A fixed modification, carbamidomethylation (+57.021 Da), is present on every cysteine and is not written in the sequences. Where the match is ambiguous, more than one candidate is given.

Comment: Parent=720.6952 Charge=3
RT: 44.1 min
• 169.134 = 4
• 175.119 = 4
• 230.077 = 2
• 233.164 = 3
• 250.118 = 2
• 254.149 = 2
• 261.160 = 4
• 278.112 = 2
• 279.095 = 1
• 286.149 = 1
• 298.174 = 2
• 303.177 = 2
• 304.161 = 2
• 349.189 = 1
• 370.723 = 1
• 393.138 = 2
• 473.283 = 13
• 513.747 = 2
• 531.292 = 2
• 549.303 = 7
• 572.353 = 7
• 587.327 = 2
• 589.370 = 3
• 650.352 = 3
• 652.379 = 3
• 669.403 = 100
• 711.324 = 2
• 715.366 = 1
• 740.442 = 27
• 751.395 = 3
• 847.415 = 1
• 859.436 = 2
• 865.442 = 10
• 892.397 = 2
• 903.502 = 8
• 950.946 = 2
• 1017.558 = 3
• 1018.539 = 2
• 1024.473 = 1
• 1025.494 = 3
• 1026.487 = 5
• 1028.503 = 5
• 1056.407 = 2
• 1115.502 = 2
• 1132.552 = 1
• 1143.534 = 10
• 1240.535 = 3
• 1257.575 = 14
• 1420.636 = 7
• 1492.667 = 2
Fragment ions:
y1 +R 175.12
y2 +Q 303.18
y4 +GI 473.28
y5 +V 572.35
y6 +P 669.40
y7 +A 740.44
y7^2 370.72
y8 +Y 903.50
y9 +N 1017.56
b3 +KGY 349.19
b5 +TV 549.30
b6 +T 650.35
b7 +T 751.40
b8 +N 865.44
b9 +Y 1028.50
b10 +D 1143.53
b11 +N 1257.58
b12 +Y 1420.64
y2-NH3 286.15
y6-NH3 652.38
b5-H2O 531.29
b11-NH3 1240.54
internal DN 230.08
internal NY-CO 250.12
internal PVG 254.15
internal NY 278.11
internal YD 279.10
internal NYD 393.14
Assignment: KGYTVTTNYDNYAPVGIQR
Certainty: 99%
Monoisotopic mass: 2159.0647 Da | Error: -0.4 ppm | Bond coverage: 14 of 18 | Protein match: Multicopper oxidase (SMACR_09228, A0A8S8ZGI2) | Neutral mass: 2159.064 Da

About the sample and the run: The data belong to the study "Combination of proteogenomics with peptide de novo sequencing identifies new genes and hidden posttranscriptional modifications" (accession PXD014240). Organism: Sordaria macrospora. Sample conditions: strain: R19027 (wild type); genotype: wild type; genome: PRJNA391581; material: mycelium; time: 7 days; medium: BMM liquid medium; method: trypsin digestion, pH 8. The digesting enzyme was trypsin.